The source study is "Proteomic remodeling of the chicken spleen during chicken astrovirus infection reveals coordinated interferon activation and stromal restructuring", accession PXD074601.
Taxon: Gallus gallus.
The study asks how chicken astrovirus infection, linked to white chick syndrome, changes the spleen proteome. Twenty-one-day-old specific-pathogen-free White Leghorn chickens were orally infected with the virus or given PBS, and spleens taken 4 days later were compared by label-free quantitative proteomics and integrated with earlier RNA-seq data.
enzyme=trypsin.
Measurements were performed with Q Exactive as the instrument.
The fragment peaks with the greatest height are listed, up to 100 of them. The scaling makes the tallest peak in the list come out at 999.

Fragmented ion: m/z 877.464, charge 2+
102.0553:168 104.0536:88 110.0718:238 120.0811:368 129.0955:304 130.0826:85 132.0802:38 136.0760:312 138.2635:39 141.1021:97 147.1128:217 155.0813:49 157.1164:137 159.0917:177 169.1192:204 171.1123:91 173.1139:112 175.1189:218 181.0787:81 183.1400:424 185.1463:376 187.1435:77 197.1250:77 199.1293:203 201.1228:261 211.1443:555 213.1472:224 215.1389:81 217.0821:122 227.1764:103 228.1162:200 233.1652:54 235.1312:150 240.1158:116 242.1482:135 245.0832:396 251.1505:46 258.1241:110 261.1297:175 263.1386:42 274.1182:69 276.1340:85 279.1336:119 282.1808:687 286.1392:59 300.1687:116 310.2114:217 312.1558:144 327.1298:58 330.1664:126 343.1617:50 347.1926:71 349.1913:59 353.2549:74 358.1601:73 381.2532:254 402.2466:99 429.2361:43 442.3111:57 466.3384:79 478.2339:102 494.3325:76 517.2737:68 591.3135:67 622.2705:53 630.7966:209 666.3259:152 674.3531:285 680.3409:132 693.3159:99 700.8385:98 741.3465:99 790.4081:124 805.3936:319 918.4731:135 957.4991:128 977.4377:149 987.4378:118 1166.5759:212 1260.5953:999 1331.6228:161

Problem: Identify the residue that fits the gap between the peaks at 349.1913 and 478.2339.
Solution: The residue matching the gap of 129.0426 is glutamate (E), residue mass 129.0426.

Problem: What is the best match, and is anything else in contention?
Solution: VLPLAPSVGDMPVEAMK
Probability: 0.99
Also possible: none

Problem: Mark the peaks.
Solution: 102.0553 -> Imm-E | 104.0536 -> Imm-M | 147.1128 -> y1 | 261.1297 -> y2-NH3 | 282.1808 -> PLA internal | 310.2114 -> b3 | 349.1913 -> y3 | 466.3384 -> a5 | 478.2339 -> y4 | 494.3325 -> b5 | 630.7966 -> y12++ | 666.3259 -> y13++ | 674.3531 -> y6 | 805.3936 -> y7 | 977.4377 -> y9 | 1260.5953 -> y12 | 1331.6228 -> y13

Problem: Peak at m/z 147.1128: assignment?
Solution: Ion: y1. m/z: 147.1128. Corresponds to the last residue (K), charge 1+.

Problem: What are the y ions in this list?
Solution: y1, y3, y4, y6, y7, y9, y12 and y13.

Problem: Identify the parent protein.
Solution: Invariant chain (Q6R7Z7), residues 104 to 120.

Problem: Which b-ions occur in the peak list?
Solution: b3 and b5.